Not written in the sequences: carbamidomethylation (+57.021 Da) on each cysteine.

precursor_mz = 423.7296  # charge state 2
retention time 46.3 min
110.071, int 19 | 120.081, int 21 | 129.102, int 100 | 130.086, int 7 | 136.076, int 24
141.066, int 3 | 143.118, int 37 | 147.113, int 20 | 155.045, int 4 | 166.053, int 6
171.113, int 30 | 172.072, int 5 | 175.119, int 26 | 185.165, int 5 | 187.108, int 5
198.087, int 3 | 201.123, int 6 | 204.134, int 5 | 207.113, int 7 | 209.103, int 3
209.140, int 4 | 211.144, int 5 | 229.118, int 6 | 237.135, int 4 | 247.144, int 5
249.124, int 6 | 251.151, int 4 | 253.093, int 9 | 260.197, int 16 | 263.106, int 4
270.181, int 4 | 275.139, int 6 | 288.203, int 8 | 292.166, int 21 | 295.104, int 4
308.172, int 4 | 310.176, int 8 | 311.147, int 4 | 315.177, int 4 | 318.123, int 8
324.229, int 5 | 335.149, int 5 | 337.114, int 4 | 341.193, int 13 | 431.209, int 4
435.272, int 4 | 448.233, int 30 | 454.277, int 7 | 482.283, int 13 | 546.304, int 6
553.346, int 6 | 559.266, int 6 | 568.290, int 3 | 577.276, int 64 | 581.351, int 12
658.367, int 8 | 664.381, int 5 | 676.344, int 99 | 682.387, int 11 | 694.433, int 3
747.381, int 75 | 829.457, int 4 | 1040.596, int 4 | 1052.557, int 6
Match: VAVELCR
Estimated probability: 99%
PTMs: only the fixed ones
Error: +2.0 ppm
Share of listed intensity explained: 46%
Cleavages seen: 6 of 6
Neutral mass: 845.445 Da
Order taken from the database: none
Fragment assignments: 143.12 (a2+) | 171.11 (b2+) | 175.12 (y1+) | 201.12 (int VE-CO) | 229.12 (int VE) | 270.18 (b3+) | 318.12 (y2-NH3+) | 335.15 (y2+) | 431.21 (y3-NH3+) | 448.23 (y3+) | 559.27 (y4-H2O+) | 577.28 (y4+) | 676.34 (y5+) | 747.38 (y6+)

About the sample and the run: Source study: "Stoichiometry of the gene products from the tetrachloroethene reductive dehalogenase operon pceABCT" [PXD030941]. Cleavage enzyme: trypsin. The instrument used was Orbitrap Exploris 480.